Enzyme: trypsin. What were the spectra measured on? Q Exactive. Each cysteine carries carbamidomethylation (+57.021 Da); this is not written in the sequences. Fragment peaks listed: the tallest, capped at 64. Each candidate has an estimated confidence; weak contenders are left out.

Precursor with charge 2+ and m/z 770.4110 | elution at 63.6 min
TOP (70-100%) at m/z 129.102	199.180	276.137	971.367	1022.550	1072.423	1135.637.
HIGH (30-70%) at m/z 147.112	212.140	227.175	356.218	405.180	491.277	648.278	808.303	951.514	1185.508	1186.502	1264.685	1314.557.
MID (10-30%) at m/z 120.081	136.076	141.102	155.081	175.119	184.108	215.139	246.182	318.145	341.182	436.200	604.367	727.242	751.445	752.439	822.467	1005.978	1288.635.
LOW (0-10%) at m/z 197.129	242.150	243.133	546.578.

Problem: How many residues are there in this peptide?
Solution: Peptide length = 14 residues.

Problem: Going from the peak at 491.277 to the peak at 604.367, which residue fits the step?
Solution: The match is leucine or isoleucine (L/I): gap 113.090, residue mass 113.084.

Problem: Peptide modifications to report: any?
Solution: Reportable modification: yes; oxidation on M1.

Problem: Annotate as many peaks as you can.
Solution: y1 +K = 147.112 | y2 +V = 246.182 | y5 +GST = 491.277 | y6 +L = 604.367 | y8 +AF = 822.467 | y9 +E = 951.514 | y10 +A = 1022.550 | y11 +I = 1135.637 | y12 +E = 1264.685 | b2 +M(ox)K = 276.137 | b3 +E = 405.180 | y1-18 = 129.102 | b2-64 = 212.140 | b3-64 = 341.182 | Imm-F = 120.081

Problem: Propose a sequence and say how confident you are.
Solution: M(ox)KEIAEAFLGSTVK
Probability: 99%

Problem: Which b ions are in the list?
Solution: b2 and b3.

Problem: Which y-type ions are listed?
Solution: y1, y2, y5, y6, y8, y9, y10, y11 and y12.

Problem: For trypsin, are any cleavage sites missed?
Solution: n = 1; after K2.